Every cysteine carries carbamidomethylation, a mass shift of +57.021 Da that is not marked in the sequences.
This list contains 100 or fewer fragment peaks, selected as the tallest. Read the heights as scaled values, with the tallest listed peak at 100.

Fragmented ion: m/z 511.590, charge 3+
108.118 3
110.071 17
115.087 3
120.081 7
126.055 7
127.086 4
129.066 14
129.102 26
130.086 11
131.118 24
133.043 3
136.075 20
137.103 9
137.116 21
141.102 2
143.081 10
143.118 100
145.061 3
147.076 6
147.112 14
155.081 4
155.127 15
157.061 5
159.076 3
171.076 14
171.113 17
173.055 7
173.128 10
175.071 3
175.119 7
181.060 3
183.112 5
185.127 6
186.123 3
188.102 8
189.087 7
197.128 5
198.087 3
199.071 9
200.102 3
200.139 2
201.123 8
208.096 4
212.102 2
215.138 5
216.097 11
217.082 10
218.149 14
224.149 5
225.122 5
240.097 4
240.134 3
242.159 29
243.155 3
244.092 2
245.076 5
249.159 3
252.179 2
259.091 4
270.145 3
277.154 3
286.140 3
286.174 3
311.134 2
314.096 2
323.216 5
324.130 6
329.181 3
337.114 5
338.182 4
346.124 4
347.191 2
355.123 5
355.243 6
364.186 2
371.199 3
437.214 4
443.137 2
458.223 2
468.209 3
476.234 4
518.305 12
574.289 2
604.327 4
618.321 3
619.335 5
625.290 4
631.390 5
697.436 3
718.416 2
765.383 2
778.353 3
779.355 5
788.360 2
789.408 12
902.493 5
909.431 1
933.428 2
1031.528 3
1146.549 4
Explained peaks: [(147.112, "y1 +K"), (218.149, "y2 +A"), (347.191, "y3 +E"), (476.234, "y4 +E"), (604.327, "y5 +K"), (789.408, "y7 +GQ"), (902.493, "y8 +L"), (1031.528, "y9 +E"), (1146.549, "y10 +D"), (171.113, "b2 +GL"), (129.102, "y1-H2O"), (130.086, "y1-NH3"), (200.139, "y2-H2O"), (201.123, "y2-NH3"), (329.181, "y3-H2O"), (458.223, "y4-H2O"), (143.118, "a2"), (346.124, "int. TDE")]
Candidates, best first:
  GLNTDELGQKEEAK as its M+1 isotope	toss-up
  GLN(deam)TDELGQKEEAK	long shot
The extra dalton could be deamidation or an isotope peak.
From protein: Spartin (SPART, Q8N0X7); Species: Homo sapiens

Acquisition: The sample derives from Homo sapiens. Conditions of this sample: material: eutopic endometrial stromal cells; clinical group: control (no endometriosis); method: SILAC spike-in standard, Q Exactive LC-MS/MS. enzyme=trypsin. Dissociation method: HCD.